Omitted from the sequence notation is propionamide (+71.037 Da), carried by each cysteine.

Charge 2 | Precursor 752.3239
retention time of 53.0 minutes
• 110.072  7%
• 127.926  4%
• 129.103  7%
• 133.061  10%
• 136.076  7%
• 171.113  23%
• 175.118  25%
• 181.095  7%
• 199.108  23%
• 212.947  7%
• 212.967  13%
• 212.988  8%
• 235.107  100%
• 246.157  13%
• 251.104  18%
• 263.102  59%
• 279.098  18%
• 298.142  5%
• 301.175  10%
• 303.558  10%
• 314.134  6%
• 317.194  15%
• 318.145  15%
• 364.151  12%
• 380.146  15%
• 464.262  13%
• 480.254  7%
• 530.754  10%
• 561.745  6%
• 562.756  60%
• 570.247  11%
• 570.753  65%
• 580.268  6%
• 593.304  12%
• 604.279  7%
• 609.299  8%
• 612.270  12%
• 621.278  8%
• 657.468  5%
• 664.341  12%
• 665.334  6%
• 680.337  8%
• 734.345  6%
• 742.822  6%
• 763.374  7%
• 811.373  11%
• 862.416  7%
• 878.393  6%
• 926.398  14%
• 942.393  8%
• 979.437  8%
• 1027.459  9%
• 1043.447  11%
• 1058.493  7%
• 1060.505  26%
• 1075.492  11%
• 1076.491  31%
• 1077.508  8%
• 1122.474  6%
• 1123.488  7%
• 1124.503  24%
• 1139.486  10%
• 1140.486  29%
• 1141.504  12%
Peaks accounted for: 171.113 [internal-TP-28]; 175.118 [y1]; 181.095 [internal-TP-18]; 199.108 [internal-TP]; 235.107 [a2]; 246.157 [y2]; 263.102 [b2]; 314.134 [internal-PTD]; 317.194 [y3]; 364.151 [b3]; 464.262 [y4]; 561.745 [y10-18(2+)]; 570.753 [y10(2+)]; 593.304 [y5]; 612.270 [y11-18(2+)]; 621.278 [y11(2+)]; 664.341 [y6]; 942.393 [y8]; 1043.447 [y9]; 1122.474 [y10-18]; 1123.488 [y10-17]; 1140.486 [y10]
What it could be:
#1 DFTPTDM(diox)AEFAAR | fairly high
Mods: dioxidation on M7
Mass error: -1.0 ppm
Matched intensity: 49%
Bonds covered: 10 of 12
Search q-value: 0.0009
Observed mass: 1502.633 Da

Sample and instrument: In terms of species, the sample is from Bos taurus. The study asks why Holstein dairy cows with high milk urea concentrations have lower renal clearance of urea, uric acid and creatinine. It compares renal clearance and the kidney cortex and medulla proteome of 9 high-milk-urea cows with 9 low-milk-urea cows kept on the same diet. Sample conditions: strain: German Holstein; material: kidney cortex and medulla; medium: total mixed ration, 15% crude protein. Proteins were cut into peptides with trypsin. The instrument in this experiment was Q Exactive HF.